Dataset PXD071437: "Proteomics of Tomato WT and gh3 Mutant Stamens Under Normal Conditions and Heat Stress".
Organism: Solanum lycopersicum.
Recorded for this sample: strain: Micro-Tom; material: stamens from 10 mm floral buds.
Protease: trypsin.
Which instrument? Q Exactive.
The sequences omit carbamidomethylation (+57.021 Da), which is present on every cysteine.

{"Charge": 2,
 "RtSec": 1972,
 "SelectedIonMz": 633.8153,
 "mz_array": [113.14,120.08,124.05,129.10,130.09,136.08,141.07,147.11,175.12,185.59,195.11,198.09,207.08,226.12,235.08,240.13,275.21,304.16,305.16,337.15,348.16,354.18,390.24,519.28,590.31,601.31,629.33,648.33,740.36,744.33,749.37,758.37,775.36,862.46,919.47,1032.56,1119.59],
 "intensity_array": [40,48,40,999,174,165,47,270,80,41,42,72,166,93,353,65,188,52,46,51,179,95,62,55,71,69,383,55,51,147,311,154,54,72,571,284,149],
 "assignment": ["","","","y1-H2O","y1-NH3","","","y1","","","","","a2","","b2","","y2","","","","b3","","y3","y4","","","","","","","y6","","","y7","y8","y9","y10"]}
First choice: M(+15.99)SLGLTEEDKK (almost certain)
Modified residues: oxidation on M1
Chemical formula: C52H91N13O21S
Calculated mass: 1265.6173 Da
Explained intensity: 66%
Backbone bonds with an ion: 9 of 10
Organism: Solanum lycopersicum
Observed mass: 1265.616 Da
Residues whose order the peaks leave open: T6-E7